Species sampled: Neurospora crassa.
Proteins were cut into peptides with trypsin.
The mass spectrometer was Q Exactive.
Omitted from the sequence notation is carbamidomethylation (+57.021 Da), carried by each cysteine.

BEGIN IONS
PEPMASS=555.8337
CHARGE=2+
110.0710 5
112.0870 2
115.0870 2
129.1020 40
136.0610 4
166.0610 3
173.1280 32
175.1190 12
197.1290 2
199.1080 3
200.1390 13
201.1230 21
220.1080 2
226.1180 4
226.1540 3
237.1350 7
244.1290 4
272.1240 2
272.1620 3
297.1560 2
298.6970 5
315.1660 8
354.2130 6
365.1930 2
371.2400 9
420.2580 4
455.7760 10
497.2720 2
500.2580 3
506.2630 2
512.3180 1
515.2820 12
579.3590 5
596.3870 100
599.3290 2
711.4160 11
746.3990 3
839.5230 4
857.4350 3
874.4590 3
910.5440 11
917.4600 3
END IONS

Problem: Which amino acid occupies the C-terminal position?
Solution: R, that is, arginine.

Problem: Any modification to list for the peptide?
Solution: No, nothing to report.

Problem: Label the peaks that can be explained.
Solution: 175.1190 y1 | 371.2400 y3 | 596.3870 y5 | 298.6970 y5(2+) | 711.4160 y6 | 420.2580 y7(2+) | 910.5440 y8 | 455.7760 y8(2+) | 512.3180 y9(2+) | 201.1230 b2 | 272.1620 b3 | 515.2820 b5 | 354.2130 y3-NH3 | 579.3590 y5-NH3 | 497.2720 b5-H2O | 173.1280 a2 | 197.1290 int(PV) | 200.1390 int(AK) | 226.1540 int(PK) | 244.1290 int(KD) | 315.1660 int(AKD) | 112.0870 immonium R-NH3

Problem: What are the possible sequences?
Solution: SLAKDPKPVR
Assignment confidence: 0.99

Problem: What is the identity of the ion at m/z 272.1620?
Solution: The peak at m/z 272.1620 comes from b3, that is, the first 3 residues (SLA), charge 1+.

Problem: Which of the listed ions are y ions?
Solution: y1, y3, y5, y6, y7, y8 and y9.